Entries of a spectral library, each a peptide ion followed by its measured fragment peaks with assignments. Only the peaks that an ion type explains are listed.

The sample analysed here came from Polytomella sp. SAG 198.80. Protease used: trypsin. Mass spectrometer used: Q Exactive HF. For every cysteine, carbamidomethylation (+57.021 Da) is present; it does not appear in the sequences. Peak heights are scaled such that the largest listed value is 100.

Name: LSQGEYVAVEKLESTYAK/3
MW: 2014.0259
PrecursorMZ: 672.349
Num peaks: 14
350.134 9 internal-GEY
569.287 13 y5
619.834 21 y11^2
698.332 19 y6
750.899 15 y13^2
767.390 48 b14^2
811.416 38 y7
843.933 28 y15^2
899.448 11 b16^2
939.512 37 y8
1068.555 53 y9
1167.624 52 y10
1238.665 100 y11
1337.724 36 y12
Assignment confidence: confident

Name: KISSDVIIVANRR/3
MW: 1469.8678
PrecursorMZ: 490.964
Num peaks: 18
175.119 4 y1
290.098 2 internal-SSD
389.166 4 internal-SSDV
421.272 1 y7^2
470.805 14 y8^2
499.274 4 y4-NH3
516.299 2 y4
528.319 3 y9^2
571.838 8 y10^2
598.343 8 y5-NH3
606.343 4 y11-H2O^2
615.352 100 y11^2
662.888 4 y12-H2O^2
671.893 57 y12^2
711.425 15 y6-NH3
728.452 6 y6
824.509 12 y7-NH3
841.537 3 y7
Assignment confidence: confident

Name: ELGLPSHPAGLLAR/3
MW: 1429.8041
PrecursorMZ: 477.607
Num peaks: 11
110.071 4 H immonium
175.118 6 y1
215.138 4 a2
300.154 7 b3
417.750 4 y8^2
509.792 7 y10^2
529.346 3 y5
600.379 4 y6
697.432 100 y7
921.515 5 y9
1018.563 5 y10
Assignment confidence: confident

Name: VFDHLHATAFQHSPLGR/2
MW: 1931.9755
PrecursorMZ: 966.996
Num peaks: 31
232.140 1 y2
442.277 3 y4
471.235 6 a4
499.229 7 b4
513.244 1 internal-FDHL
529.310 4 y5
584.319 6 a5
612.312 8 b5
652.329 2 y12-H2O^2
661.341 3 y12^2
666.366 3 y6
731.360 1 b6-H2O
749.370 6 b6
777.403 2 y7-NH3
786.407 5 y14^2
794.415 4 y7
802.400 1 b7-H2O
820.404 2 b7
851.436 1 b15^2
903.441 2 b8-H2O
917.461 4 y16^2
921.457 1 b8
941.491 7 y8
957.981 6 precursor-H2O^2
992.486 2 b9
1012.529 12 y9
1113.578 36 y10
1166.590 4 y11-H2O
1184.615 51 y11
1321.676 100 y12
1434.750 26 y13
Assignment confidence: confident

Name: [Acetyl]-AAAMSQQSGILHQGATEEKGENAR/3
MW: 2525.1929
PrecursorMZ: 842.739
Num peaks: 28
185.092 10 b2
256.129 19 b3
387.169 5 b4
546.263 8 y5
674.358 9 y6
713.838 26 y13^2
770.377 18 y14^2
803.396 11 y7
855.433 18 y16^2
889.934 11 y17-H2O^2
898.945 46 y17^2
932.447 10 y8
953.962 35 y18-H2O^2
962.975 18 y18^2
1017.992 34 y19-H2O^2
1027.003 8 y19^2
1033.491 16 y9
1061.509 26 y20-H2O^2
1070.521 100 y20^2
1104.526 10 y10
1127.530 11 y21-NH3^2
1136.038 41 y21^2
1161.548 74 y11
1171.557 10 y22^2
1272.579 22 y12-NH3
1289.609 61 y12
1426.662 68 y13
1539.749 35 y14
Assignment confidence: confident

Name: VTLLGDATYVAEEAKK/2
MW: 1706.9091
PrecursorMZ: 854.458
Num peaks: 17
183.112 2 b2-H2O
201.122 2 b2
215.138 2 internal-TL
296.196 12 b3-H2O
314.206 2 b3
475.287 3 y4
604.328 5 y5
675.365 13 y6
697.857 3 y13^2
774.433 9 y7
937.494 14 y8
1038.538 17 y9
1109.574 23 y10
1224.597 14 y11
1263.610 9 y12-H2O
1281.628 100 y12
1394.712 42 y13
Assignment confidence: confident